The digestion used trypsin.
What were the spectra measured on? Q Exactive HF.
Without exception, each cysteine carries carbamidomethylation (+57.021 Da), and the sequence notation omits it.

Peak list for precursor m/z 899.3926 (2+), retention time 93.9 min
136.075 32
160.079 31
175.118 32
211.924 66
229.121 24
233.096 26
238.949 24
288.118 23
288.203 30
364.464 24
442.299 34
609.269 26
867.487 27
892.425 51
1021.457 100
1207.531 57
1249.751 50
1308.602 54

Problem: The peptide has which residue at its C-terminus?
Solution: R, that is, arginine.

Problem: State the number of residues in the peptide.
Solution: Peptide length = 15 residues.

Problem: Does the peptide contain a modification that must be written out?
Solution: None.

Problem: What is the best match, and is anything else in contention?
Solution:
- MTAGETWESCLDEIR, 99%

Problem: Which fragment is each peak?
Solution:
1021.457 → y8
1207.531 → y9
1308.602 → y10
892.425 → y7
175.118 → y1
288.203 → y2
233.096 → b2
288.118 → int. GET

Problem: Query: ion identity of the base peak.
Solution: Identity of m/z 1021.457: y8 - the last 8 residues (ESCLDEIR), charge 1+.

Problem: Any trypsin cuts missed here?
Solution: None were missed.

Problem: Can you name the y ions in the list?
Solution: y1, y2, y7, y8, y9 and y10.

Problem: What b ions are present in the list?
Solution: b2.